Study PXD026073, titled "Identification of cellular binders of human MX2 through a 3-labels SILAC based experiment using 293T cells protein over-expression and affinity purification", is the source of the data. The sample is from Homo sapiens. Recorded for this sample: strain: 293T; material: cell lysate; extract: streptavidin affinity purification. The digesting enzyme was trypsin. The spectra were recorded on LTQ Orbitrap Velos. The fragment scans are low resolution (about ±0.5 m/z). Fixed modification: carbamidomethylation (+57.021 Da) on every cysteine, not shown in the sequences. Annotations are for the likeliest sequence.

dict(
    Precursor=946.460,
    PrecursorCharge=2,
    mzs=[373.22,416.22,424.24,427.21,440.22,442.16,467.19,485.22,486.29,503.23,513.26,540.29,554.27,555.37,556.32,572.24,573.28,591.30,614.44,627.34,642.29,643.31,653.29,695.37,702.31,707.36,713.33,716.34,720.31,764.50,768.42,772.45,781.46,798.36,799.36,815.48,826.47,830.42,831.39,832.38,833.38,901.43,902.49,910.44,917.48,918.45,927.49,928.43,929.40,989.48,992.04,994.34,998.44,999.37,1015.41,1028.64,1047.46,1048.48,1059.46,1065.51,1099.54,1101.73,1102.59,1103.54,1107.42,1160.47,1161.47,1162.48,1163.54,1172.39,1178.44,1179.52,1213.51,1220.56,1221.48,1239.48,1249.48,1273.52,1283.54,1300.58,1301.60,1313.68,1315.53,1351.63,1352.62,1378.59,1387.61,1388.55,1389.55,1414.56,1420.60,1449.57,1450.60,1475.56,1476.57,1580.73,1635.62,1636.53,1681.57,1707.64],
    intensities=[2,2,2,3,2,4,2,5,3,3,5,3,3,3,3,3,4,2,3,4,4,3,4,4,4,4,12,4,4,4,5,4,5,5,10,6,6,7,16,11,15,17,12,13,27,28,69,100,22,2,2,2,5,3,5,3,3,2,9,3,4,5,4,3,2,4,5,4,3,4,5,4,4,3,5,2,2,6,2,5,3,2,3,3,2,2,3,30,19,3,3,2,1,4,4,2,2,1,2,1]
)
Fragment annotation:
653.29: y5
768.42: y6
1059.46: y8
1273.52: y10
1420.60: y11
720.31: b6
833.38: b7
1239.48: b10
702.31: b6-18
815.48: b7-18
1107.42: b9-17
1221.48: b10-18
1351.63: b11-17
591.30: a5
1352.62: b11-17 M+1
Sequence: IPTCFTLYQDEITER(+6.02) (more likely than not, 80%); or other (less likely, 20%)
Observed mass: 1890.905 Da